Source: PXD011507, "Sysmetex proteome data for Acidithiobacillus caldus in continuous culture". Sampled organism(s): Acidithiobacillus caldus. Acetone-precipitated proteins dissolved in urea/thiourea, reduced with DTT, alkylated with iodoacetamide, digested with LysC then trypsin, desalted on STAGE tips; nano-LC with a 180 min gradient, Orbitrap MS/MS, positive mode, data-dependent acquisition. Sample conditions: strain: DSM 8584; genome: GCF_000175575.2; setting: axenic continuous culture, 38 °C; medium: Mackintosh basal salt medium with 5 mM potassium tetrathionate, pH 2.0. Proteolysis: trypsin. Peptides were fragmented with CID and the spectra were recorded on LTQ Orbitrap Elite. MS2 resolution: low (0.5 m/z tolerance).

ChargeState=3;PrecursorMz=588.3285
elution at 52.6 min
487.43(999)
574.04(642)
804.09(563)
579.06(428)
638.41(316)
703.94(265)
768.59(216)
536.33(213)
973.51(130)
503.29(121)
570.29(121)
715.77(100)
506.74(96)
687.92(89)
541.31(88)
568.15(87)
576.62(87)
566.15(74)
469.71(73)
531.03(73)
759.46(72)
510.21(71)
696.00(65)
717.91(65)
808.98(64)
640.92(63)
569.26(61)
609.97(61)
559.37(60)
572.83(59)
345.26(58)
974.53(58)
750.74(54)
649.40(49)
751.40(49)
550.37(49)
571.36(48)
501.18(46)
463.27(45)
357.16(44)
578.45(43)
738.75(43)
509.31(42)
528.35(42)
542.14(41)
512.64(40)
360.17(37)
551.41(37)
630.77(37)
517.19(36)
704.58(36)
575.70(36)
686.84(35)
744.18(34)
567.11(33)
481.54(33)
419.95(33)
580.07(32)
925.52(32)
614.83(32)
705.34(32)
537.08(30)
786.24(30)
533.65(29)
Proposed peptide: (+43.01)-IAEMGHRPLLVVQEK - fairly confident
Molecular formula: C77H131N23O22S | Calculated mass: 1761.9560 Da | Precursor error: +4.4 ppm | Share of listed intensity explained: 27% | Bond coverage: 7 of 14 | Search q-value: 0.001 | Protein match: Carboxysome peptide A (BAE27_10690, A0A1E7YRN0) | Neutral mass: 1761.964 Da | Order not fixed by the main ion series: G5-H6, P8-V11, V12-K15
Labelled peaks:
357.16	b3
503.29	y4
536.33	y14^3+
541.31	y9^2+
638.41	y11^2+
703.94	y12^2+
768.59	y13^2+
804.09	y14^2+
925.52	y8